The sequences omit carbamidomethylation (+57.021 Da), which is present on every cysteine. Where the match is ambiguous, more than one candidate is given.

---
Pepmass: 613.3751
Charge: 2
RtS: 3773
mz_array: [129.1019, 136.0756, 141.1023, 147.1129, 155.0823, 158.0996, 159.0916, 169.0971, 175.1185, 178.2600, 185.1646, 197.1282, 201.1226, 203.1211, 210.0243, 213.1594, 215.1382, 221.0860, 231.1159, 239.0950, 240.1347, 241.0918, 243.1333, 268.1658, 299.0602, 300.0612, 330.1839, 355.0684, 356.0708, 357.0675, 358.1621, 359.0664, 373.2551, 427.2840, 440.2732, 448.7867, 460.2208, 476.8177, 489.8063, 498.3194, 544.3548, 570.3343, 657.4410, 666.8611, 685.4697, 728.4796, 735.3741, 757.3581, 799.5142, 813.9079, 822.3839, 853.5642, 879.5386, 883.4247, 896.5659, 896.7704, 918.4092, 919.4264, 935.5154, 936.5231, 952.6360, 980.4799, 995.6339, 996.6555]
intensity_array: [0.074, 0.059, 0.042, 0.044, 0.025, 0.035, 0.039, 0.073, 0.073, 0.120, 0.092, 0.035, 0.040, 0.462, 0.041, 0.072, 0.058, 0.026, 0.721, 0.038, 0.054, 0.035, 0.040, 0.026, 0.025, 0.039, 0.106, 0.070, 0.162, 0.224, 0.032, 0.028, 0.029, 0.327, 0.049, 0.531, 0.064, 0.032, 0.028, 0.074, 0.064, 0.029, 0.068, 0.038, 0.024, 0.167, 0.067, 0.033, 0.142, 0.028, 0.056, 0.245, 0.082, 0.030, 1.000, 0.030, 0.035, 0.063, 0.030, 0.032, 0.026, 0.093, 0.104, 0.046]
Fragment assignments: 175.1185: y1 +R | 373.2551: y3 +VV | 544.3548: y4 +K[Carbamyl] | 657.4410: y5 +L | 728.4796: y6 +A | 799.5142: y7 +A | 896.5659: y8 +P | 448.7867: y8++ | 995.6339: y9 +V | 498.3194: y9++ | 231.1159: b2 +MV | 330.1839: b3 +V | 879.5386: y8-NH3 | 440.2732: y8-NH3++ | 489.8063: y9-NH3++ | 203.1211: a2 | 141.1023: int(PA-CO) | 169.0971: int(PA) | 197.1282: int(VP) | 240.1347: int(PAA) | 268.1658: int(VPA)
Putative peptide: MVVPAALK[Carbamyl]VVR
Assignment confidence: fairly confident, 90%
Modifications: carbamylation on K8
Molecular formula: C55H100N16O13S
Calculated monoisotopic mass: 1224.7376 Da
Error: -1.6 ppm
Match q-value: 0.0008
Measured neutral mass: 1224.736 Da

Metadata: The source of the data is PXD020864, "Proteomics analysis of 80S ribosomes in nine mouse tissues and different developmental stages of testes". Species sampled: Mus musculus. Sample details: material: liver; time: adult; extract: 80S ribosome (monosome) proteins. Digestion: trypsin. Fragmentation by HCD; spectra measured on Orbitrap Fusion Lumos.